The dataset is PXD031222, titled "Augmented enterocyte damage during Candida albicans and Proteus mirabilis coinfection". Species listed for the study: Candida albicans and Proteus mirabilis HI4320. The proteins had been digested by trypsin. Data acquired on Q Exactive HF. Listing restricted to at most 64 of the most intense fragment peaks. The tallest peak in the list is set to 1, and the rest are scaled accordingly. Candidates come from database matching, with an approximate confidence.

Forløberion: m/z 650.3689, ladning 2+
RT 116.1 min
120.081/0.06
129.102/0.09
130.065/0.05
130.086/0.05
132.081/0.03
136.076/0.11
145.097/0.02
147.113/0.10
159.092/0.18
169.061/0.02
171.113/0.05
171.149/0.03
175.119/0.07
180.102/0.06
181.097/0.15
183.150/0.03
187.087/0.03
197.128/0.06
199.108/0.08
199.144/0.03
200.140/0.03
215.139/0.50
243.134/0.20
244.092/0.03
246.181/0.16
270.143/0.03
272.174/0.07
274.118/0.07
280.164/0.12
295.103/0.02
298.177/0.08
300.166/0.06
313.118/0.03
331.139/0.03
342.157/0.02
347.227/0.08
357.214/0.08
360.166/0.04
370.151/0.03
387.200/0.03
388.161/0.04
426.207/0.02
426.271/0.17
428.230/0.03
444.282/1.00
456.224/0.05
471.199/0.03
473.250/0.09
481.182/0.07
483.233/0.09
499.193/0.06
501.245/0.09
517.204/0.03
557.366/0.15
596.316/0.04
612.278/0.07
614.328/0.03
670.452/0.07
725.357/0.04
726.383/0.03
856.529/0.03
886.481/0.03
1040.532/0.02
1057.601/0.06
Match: IEGGSWLIPTVK
ID confidence: 99%
Mods: none | Molecular formula: C61H98N14O17 | Calculated mass: 1298.7234 Da | Explained intensity: 68% | Bonds covered: 8 of 11 | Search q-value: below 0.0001 | Species: Proteus mirabilis | Neutral mass: 1298.723 Da
Annotation:
120.081/0.06 (none)
129.102/0.09 (y1-18)
130.065/0.05 (none)
130.086/0.05 (y1-17)
132.081/0.03 (none)
136.076/0.11 (none)
145.097/0.02 (none)
147.113/0.10 (y1)
159.092/0.18 (imm(W))
169.061/0.02 (none)
171.113/0.05 (int PT-28)
171.149/0.03 (none)
175.119/0.07 (none)
180.102/0.06 (none)
181.097/0.15 (int PT-18)
183.150/0.03 (none)
187.087/0.03 (none)
197.128/0.06 (none)
199.108/0.08 (int PT)
199.144/0.03 (none)
200.140/0.03 (none)
215.139/0.50 (a2)
243.134/0.20 (b2)
244.092/0.03 (int EGG)
246.181/0.16 (y2)
270.143/0.03 (none)
272.174/0.07 (none)
274.118/0.07 (int SW)
280.164/0.12 (int PTV-18)
295.103/0.02 (none)
298.177/0.08 (int PTV)
300.166/0.06 (none)
313.118/0.03 (none)
331.139/0.03 (int GSW)
342.157/0.02 (none)
347.227/0.08 (y3)
357.214/0.08 (none)
360.166/0.04 (none)
370.151/0.03 (none)
387.200/0.03 (int SWL)
388.161/0.04 (int GGSW)
426.207/0.02 (none)
426.271/0.17 (y4-18)
428.230/0.03 (none)
444.282/1.00 (y4)
456.224/0.05 (none)
471.199/0.03 (none)
473.250/0.09 (none)
481.182/0.07 (none)
483.233/0.09 (none)
499.193/0.06 (none)
501.245/0.09 (none)
517.204/0.03 (none)
557.366/0.15 (y5)
596.316/0.04 (none)
612.278/0.07 (b6-18)
614.328/0.03 (none)
670.452/0.07 (y6)
725.357/0.04 (b7-18)
726.383/0.03 (none)
856.529/0.03 (y7)
886.481/0.03 (none)
1040.532/0.02 (none)
1057.601/0.06 (y10)